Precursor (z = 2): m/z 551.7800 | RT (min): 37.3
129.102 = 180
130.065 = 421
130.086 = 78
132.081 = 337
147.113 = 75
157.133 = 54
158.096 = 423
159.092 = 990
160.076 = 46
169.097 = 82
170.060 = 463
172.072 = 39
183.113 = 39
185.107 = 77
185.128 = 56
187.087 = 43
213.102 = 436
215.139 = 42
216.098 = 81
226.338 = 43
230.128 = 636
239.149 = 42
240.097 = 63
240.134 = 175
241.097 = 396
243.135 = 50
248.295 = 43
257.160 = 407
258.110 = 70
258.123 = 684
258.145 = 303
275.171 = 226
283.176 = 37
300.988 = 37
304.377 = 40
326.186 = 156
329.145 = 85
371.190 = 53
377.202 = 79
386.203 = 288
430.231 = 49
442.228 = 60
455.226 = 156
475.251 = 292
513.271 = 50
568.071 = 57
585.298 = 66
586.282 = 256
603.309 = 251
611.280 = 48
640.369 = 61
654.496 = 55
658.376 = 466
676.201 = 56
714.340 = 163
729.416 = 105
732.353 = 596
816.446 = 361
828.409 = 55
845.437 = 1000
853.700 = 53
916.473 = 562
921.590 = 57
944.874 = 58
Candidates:
  WALEQAEQK (confident)
Formula: C49H75N13O16; Theoretical neutral mass: 1101.5455 Da; Error: -0.0 ppm; Explained intensity: 60%; Bonds covered: 7 of 8; Protein: Uncharacterized protein (THSYN_15395, A0A2K8U9C6); Organism: Candidatus Thiodictyon
Annotation:
129.102 = 180 = y1-H2O
130.065 = 421 = unknown
130.086 = 78 = y1-NH3
132.081 = 337 = unknown
147.113 = 75 = y1
157.133 = 54 = internal AL-CO
158.096 = 423 = unknown
159.092 = 990 = immonium W
160.076 = 46 = unknown
169.097 = 82 = unknown
170.060 = 463 = unknown
172.072 = 39 = unknown
183.113 = 39 = unknown
185.107 = 77 = unknown
185.128 = 56 = internal AL
187.087 = 43 = unknown
213.102 = 436 = unknown
215.139 = 42 = internal LE-CO
216.098 = 81 = unknown
226.338 = 43 = unknown
230.128 = 636 = a2
239.149 = 42 = unknown
240.097 = 63 = internal EQ-H2O
240.134 = 175 = unknown
241.097 = 396 = unknown
243.135 = 50 = internal LE
248.295 = 43 = unknown
257.160 = 407 = y2-H2O
258.110 = 70 = internal EQ
258.123 = 684 = b2
258.145 = 303 = y2-NH3
275.171 = 226 = y2
283.176 = 37 = unknown
300.988 = 37 = unknown
304.377 = 40 = unknown
326.186 = 156 = unknown
329.145 = 85 = internal EQA
371.190 = 53 = internal LEQ
377.202 = 79 = unknown
386.203 = 288 = y3-H2O
430.231 = 49 = unknown
442.228 = 60 = internal ALEQ
455.226 = 156 = unknown
475.251 = 292 = y4
513.271 = 50 = unknown
568.071 = 57 = unknown
585.298 = 66 = y5-H2O
586.282 = 256 = y5-NH3
603.309 = 251 = y5
611.280 = 48 = b5-NH3
640.369 = 61 = unknown
654.496 = 55 = unknown
658.376 = 466 = unknown
676.201 = 56 = unknown
714.340 = 163 = y6-H2O
729.416 = 105 = unknown
732.353 = 596 = y6
816.446 = 361 = unknown
828.409 = 55 = y7-NH3
845.437 = 1000 = y7
853.700 = 53 = unknown
916.473 = 562 = y8
921.590 = 57 = unknown
944.874 = 58 = unknown
Looks chimeric with: GGGLSAPALTEK, charge 2, m/z 550.80; its peaks: b3 172.072, y3 377.202, y6 658.376, y7 729.416, y8 816.446

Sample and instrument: The sample material stems from Candidatus Thiodictyon syntrophicum str. Cad16. Recorded for this sample: strain: Cad16T; genome: GCA_002813775.1; material: cells from in situ dialysis bag culture; medium: autotrophic Pfennig's medium II; setting: Lake Cadagno chemocline, in situ. Peptides were generated by digestion with trypsin. Instrument: Q Exactive; fragmentation: HCD.